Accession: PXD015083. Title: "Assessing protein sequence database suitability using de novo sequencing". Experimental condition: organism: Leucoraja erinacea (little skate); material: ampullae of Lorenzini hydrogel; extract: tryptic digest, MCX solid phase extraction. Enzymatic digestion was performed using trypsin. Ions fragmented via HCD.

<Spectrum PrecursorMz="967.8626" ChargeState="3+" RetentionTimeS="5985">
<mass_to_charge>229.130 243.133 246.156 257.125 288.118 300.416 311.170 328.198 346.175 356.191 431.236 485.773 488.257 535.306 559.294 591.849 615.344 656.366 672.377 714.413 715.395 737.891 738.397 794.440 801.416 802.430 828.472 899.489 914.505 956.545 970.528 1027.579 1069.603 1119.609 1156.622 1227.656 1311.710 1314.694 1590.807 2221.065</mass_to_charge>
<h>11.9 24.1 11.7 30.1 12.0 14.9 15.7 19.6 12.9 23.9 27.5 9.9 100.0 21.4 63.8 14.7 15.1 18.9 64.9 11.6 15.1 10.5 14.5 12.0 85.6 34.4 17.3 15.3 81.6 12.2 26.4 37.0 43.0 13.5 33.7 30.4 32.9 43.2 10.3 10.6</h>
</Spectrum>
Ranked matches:
  VGAGAPVYLAAVLEYLVAEVLELAGNAAR via the M+2 peak (90%)
Mods: none
Formula: C133H215N33O39
Share of listed intensity explained: 62%
Backbone bonds with an ion: 11 of 28
Neutral mass: 2900.566 Da (M+2 peak)
Order taken from the database: V1-A5, P6-A10, L13-V20, N26-A27, A28-R29
Ions assigned:
* 488.257 = y_5
* 801.416 = y_8
* 914.505 = y_9
* 672.377 = y_7
* 559.294 = y_6
* 1069.603 = b_12
* 1027.579 = y_20-H2O++
* 257.125 = internal-NAA
* 431.236 = y_4
* 970.528 = b_11
* 243.133 = internal-LE
* 356.191 = b_5
* 328.198 = a_5
* 899.489 = b_10
* 615.344 = internal-PVYLAA
* 229.130 = y_2-NH3
* 246.156 = y_2